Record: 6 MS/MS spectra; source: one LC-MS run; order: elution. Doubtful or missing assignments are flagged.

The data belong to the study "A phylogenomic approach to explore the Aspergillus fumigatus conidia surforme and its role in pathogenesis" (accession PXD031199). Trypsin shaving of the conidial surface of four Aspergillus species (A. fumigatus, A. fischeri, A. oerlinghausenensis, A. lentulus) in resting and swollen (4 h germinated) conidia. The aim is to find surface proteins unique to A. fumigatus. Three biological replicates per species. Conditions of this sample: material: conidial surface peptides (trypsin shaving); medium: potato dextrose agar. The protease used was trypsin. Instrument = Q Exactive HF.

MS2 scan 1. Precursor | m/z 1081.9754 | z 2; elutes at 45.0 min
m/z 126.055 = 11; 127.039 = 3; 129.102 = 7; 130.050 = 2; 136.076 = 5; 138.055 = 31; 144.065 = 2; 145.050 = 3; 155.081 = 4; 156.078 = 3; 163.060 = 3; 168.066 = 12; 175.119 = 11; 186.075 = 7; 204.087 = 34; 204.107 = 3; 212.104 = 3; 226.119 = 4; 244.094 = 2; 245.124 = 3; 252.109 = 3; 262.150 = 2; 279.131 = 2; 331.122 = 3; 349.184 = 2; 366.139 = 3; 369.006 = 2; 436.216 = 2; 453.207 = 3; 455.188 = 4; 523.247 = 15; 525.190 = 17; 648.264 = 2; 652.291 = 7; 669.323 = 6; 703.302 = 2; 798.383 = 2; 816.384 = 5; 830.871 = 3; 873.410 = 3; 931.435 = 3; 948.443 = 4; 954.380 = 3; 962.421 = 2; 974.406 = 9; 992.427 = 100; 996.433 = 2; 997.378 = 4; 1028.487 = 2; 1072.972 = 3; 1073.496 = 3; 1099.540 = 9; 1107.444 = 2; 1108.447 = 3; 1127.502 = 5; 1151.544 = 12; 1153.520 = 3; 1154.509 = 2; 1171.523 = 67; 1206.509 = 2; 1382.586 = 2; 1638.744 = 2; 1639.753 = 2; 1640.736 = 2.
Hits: {"ATGTGDYVGLVDPNEESSSSR + a sodium ion in place of a proton (+21.982 Da) (site open)": "fairly confident"}
Fragment assignments:
m/z 126.055 = 11 = unassigned; 127.039 = 3 = unassigned; 129.102 = 7 = unassigned; 130.050 = 2 = unassigned; 136.076 = 5 = immonium Y; 138.055 = 31 = unassigned; 144.065 = 2 = unassigned; 145.050 = 3 = unassigned; 155.081 = 4 = b2-H2O; 156.078 = 3 = unassigned; 163.060 = 3 = unassigned; 168.066 = 12 = unassigned; 175.119 = 11 = y1; 186.075 = 7 = unassigned; 204.087 = 34 = unassigned; 204.107 = 3 = unassigned; 212.104 = 3 = b3-H2O; 226.119 = 4 = unassigned; 244.094 = 2 = internal NE; 245.124 = 3 = y2-NH3; 252.109 = 3 = unassigned; 262.150 = 2 = y2; 279.131 = 2 = unassigned; 331.122 = 3 = unassigned; 349.184 = 2 = y3; 366.139 = 3 = unassigned; 369.006 = 2 = unassigned; 436.216 = 2 = y4; 453.207 = 3 = unassigned; 455.188 = 4 = unassigned; 523.247 = 15 = y5; 525.190 = 17 = b6; 648.264 = 2 = unassigned; 652.291 = 7 = y6; 669.323 = 6 = unassigned; 703.302 = 2 = unassigned; 798.383 = 2 = unassigned; 816.384 = 5 = unassigned; 830.871 = 3 = unassigned; 873.410 = 3 = unassigned; 931.435 = 3 = unassigned; 948.443 = 4 = unassigned; 954.380 = 3 = unassigned; 962.421 = 2 = unassigned; 974.406 = 9 = y9-H2O; 992.427 = 100 = y9; 996.433 = 2 = unassigned; 997.378 = 4 = unassigned; 1028.487 = 2 = unassigned; 1072.972 = 3 = prec-H2O++; 1073.496 = 3 = unassigned; 1099.540 = 9 = unassigned; 1107.444 = 2 = y10; 1108.447 = 3 = y10 13C; 1127.502 = 5 = unassigned; 1151.544 = 12 = unassigned; 1153.520 = 3 = b12-H2O; 1154.509 = 2 = unassigned; 1171.523 = 67 = b12; 1206.509 = 2 = y11; 1382.586 = 2 = unassigned; 1638.744 = 2 = y15; 1639.753 = 2 = y15 13C; 1640.736 = 2 = unassigned.

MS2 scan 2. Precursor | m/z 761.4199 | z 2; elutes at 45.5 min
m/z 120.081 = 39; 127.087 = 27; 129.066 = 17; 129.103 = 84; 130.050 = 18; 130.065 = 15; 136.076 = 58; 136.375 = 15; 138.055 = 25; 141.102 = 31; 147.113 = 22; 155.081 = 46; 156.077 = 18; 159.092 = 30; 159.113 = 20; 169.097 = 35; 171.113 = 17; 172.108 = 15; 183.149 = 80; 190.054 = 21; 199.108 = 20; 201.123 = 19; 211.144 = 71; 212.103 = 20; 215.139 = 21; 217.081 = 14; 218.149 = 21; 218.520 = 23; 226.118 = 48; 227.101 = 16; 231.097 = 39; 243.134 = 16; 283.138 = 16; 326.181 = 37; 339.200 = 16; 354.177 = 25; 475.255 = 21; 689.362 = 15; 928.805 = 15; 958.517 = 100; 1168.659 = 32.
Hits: {"GAGPAPLPTSVVEAGAK": "leaning"}
Fragment assignments:
m/z 120.081 = 39 = unassigned; 127.087 = 27 = unassigned; 129.066 = 17 = b2; 129.103 = 84 = y1-H2O; 130.050 = 18 = unassigned; 130.065 = 15 = unassigned; 136.076 = 58 = unassigned; 136.375 = 15 = unassigned; 138.055 = 25 = unassigned; 141.102 = 31 = unassigned; 147.113 = 22 = y1; 155.081 = 46 = unassigned; 156.077 = 18 = unassigned; 159.092 = 30 = unassigned; 159.113 = 20 = unassigned; 169.097 = 35 = unassigned; 171.113 = 17 = unassigned; 172.108 = 15 = unassigned; 183.149 = 80 = unassigned; 190.054 = 21 = unassigned; 199.108 = 20 = unassigned; 201.123 = 19 = y2-NH3; 211.144 = 71 = unassigned; 212.103 = 20 = unassigned; 215.139 = 21 = unassigned; 217.081 = 14 = unassigned; 218.149 = 21 = y2; 218.520 = 23 = unassigned; 226.118 = 48 = internal AGP; 227.101 = 16 = unassigned; 231.097 = 39 = unassigned; 243.134 = 16 = unassigned; 283.138 = 16 = b4; 326.181 = 37 = a5; 339.200 = 16 = unassigned; 354.177 = 25 = b5; 475.255 = 21 = y5; 689.362 = 15 = unassigned; 928.805 = 15 = unassigned; 958.517 = 100 = y10; 1168.659 = 32 = y12.

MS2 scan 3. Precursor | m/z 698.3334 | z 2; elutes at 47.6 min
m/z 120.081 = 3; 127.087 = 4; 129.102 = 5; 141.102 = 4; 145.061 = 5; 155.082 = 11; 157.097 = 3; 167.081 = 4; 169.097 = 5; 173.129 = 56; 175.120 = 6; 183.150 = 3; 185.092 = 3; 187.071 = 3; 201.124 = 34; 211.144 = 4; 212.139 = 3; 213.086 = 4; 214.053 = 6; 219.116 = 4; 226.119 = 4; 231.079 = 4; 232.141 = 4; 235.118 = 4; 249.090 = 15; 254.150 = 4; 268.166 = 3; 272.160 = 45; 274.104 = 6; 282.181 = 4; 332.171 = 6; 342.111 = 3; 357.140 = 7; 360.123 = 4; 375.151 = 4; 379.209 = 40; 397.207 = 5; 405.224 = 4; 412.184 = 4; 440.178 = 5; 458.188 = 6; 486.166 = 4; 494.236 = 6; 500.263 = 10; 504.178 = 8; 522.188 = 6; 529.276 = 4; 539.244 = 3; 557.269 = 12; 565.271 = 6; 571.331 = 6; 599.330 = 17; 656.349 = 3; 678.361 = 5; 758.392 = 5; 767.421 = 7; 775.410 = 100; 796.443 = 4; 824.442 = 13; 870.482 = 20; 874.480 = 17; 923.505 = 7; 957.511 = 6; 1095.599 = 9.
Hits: {"SGETM(ox)VPLADFGR": "confident"}
Precursor mass error: +1.6 ppm
Cleavages seen: 11 of 12
Fragment assignments:
m/z 120.081 = 3 = immonium F; 127.087 = 4 = unassigned; 129.102 = 5 = unassigned; 141.102 = 4 = unassigned; 145.061 = 5 = b2; 155.082 = 11 = unassigned; 157.097 = 3 = unassigned; 167.081 = 4 = unassigned; 169.097 = 5 = unassigned; 173.129 = 56 = unassigned; 175.120 = 6 = y1; 183.150 = 3 = unassigned; 185.092 = 3 = unassigned; 187.071 = 3 = unassigned; 201.124 = 34 = unassigned; 211.144 = 4 = unassigned; 212.139 = 3 = unassigned; 213.086 = 4 = unassigned; 214.053 = 6 = unassigned; 219.116 = 4 = unassigned; 226.119 = 4 = unassigned; 231.079 = 4 = unassigned; 232.141 = 4 = y2; 235.118 = 4 = unassigned; 249.090 = 15 = unassigned; 254.150 = 4 = unassigned; 268.166 = 3 = unassigned; 272.160 = 45 = unassigned; 274.104 = 6 = b3; 282.181 = 4 = internal PLA; 332.171 = 6 = unassigned; 342.111 = 3 = unassigned; 357.140 = 7 = b4-H2O; 360.123 = 4 = unassigned; 375.151 = 4 = b4; 379.209 = 40 = y3; 397.207 = 5 = internal PLAD; 405.224 = 4 = unassigned; 412.184 = 4 = unassigned; 440.178 = 5 = unassigned; 458.188 = 6 = b5-CH4SO; 486.166 = 4 = unassigned; 494.236 = 6 = y4; 500.263 = 10 = unassigned; 504.178 = 8 = b5-H2O; 522.188 = 6 = b5; 529.276 = 4 = unassigned; 539.244 = 3 = unassigned; 557.269 = 12 = unassigned; 565.271 = 6 = y5; 571.331 = 6 = unassigned; 599.330 = 17 = unassigned; 656.349 = 3 = unassigned; 678.361 = 5 = y6; 758.392 = 5 = y7-NH3; 767.421 = 7 = unassigned; 775.410 = 100 = y7; 796.443 = 4 = unassigned; 824.442 = 13 = unassigned; 870.482 = 20 = unassigned; 874.480 = 17 = y8; 923.505 = 7 = unassigned; 957.511 = 6 = y9-CH4SO; 1095.599 = 9 = unassigned.

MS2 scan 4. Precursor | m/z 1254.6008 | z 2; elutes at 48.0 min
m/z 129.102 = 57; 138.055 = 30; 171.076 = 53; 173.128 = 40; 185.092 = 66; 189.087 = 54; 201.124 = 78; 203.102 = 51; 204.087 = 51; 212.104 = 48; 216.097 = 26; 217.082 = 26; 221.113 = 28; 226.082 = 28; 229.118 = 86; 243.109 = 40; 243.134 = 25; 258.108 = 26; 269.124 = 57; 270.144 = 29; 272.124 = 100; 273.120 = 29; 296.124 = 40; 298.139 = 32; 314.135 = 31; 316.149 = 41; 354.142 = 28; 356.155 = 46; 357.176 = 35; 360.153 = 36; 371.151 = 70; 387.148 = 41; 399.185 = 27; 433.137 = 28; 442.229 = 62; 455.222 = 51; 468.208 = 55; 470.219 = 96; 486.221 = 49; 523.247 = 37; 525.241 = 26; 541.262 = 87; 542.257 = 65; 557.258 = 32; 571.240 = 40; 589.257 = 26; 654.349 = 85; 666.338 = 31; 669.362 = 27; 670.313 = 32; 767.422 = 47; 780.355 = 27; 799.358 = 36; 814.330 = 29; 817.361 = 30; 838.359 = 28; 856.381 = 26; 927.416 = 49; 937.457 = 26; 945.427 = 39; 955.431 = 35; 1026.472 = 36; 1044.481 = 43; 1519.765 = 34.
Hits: {"VESTSPSEGVAIIENQSSGQTVSTT": "tentative"}
Fragment assignments:
m/z 129.102 = 57 = unassigned; 138.055 = 30 = unassigned; 171.076 = 53 = unassigned; 173.128 = 40 = unassigned; 185.092 = 66 = unassigned; 189.087 = 54 = unassigned; 201.124 = 78 = a2; 203.102 = 51 = y2-H2O; 204.087 = 51 = unassigned; 212.104 = 48 = unassigned; 216.097 = 26 = unassigned; 217.082 = 26 = unassigned; 221.113 = 28 = y2; 226.082 = 28 = unassigned; 229.118 = 86 = b2; 243.109 = 40 = unassigned; 243.134 = 25 = unassigned; 258.108 = 26 = unassigned; 269.124 = 57 = unassigned; 270.144 = 29 = unassigned; 272.124 = 100 = internal SPS; 273.120 = 29 = internal SGQ; 296.124 = 40 = internal PSE-H2O; 298.139 = 32 = b3-H2O; 314.135 = 31 = internal PSE; 316.149 = 41 = b3; 354.142 = 28 = unassigned; 356.155 = 46 = unassigned; 357.176 = 35 = internal IEN; 360.153 = 36 = internal QSSG; 371.151 = 70 = unassigned; 387.148 = 41 = unassigned; 399.185 = 27 = b4-H2O; 433.137 = 28 = unassigned; 442.229 = 62 = unassigned; 455.222 = 51 = unassigned; 468.208 = 55 = unassigned; 470.219 = 96 = unassigned; 486.221 = 49 = b5-H2O; 523.247 = 37 = unassigned; 525.241 = 26 = unassigned; 541.262 = 87 = internal PSEGVA; 542.257 = 65 = unassigned; 557.258 = 32 = unassigned; 571.240 = 40 = unassigned; 589.257 = 26 = unassigned; 654.349 = 85 = unassigned; 666.338 = 31 = unassigned; 669.362 = 27 = unassigned; 670.313 = 32 = unassigned; 767.422 = 47 = unassigned; 780.355 = 27 = unassigned; 799.358 = 36 = unassigned; 814.330 = 29 = unassigned; 817.361 = 30 = b8; 838.359 = 28 = unassigned; 856.381 = 26 = unassigned; 927.416 = 49 = unassigned; 937.457 = 26 = unassigned; 945.427 = 39 = unassigned; 955.431 = 35 = b10-H2O; 1026.472 = 36 = b11-H2O; 1044.481 = 43 = b11; 1519.765 = 34 = unassigned.

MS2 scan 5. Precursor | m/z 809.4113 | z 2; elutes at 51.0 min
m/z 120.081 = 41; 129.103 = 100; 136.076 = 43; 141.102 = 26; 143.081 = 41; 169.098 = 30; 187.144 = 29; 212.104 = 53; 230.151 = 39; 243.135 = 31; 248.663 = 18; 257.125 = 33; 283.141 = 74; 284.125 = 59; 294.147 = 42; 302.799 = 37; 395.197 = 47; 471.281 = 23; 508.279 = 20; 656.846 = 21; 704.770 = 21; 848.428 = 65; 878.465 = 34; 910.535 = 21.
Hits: {"AANPADSLGLAELTKM(ox)": "fairly confident"}
Precursor mass error: +0.0 ppm
Cleavages seen: 6 of 15
Fragment assignments:
m/z 120.081 = 41 = unassigned; 129.103 = 100 = unassigned; 136.076 = 43 = unassigned; 141.102 = 26 = unassigned; 143.081 = 41 = b2; 169.098 = 30 = unassigned; 187.144 = 29 = unassigned; 212.104 = 53 = unassigned; 230.151 = 39 = y2-CH4SO; 243.135 = 31 = unassigned; 248.663 = 18 = unassigned; 257.125 = 33 = b3; 283.141 = 74 = internal ANP; 284.125 = 59 = internal PAD; 294.147 = 42 = y2; 302.799 = 37 = unassigned; 395.197 = 47 = y3; 471.281 = 23 = unassigned; 508.279 = 20 = y4; 656.846 = 21 = unassigned; 704.770 = 21 = unassigned; 848.428 = 65 = unassigned; 878.465 = 34 = y8; 910.535 = 21 = unassigned.

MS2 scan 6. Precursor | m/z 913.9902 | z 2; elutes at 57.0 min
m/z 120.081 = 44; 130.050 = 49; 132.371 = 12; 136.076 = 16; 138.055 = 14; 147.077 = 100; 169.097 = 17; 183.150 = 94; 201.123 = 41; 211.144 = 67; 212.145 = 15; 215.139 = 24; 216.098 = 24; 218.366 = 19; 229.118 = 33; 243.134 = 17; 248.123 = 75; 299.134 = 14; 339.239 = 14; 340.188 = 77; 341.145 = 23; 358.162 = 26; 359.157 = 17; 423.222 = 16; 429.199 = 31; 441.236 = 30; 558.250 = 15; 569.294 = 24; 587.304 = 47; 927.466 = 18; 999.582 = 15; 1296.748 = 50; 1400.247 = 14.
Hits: {"DLEAQKIELSLPIETQ": "fairly confident"}
Precursor mass error: -0.8 ppm
Cleavages seen: 6 of 15
Fragment assignments:
m/z 120.081 = 44 = unassigned; 130.050 = 49 = y1-NH3; 132.371 = 12 = unassigned; 136.076 = 16 = unassigned; 138.055 = 14 = unassigned; 147.077 = 100 = y1; 169.097 = 17 = unassigned; 183.150 = 94 = internal LP-CO; 201.123 = 41 = a2; 211.144 = 67 = internal LP; 212.145 = 15 = unassigned; 215.139 = 24 = internal LE-CO; 216.098 = 24 = unassigned; 218.366 = 19 = unassigned; 229.118 = 33 = b2; 243.134 = 17 = internal LE; 248.123 = 75 = y2; 299.134 = 14 = unassigned; 339.239 = 14 = unassigned; 340.188 = 77 = internal PIE; 341.145 = 23 = unassigned; 358.162 = 26 = b3; 359.157 = 17 = y3-H2O; 423.222 = 16 = unassigned; 429.199 = 31 = b4; 441.236 = 30 = internal PIET; 558.250 = 15 = unassigned; 569.294 = 24 = y5-H2O; 587.304 = 47 = y5; 927.466 = 18 = unassigned; 999.582 = 15 = unassigned; 1296.748 = 50 = unassigned; 1400.247 = 14 = unassigned.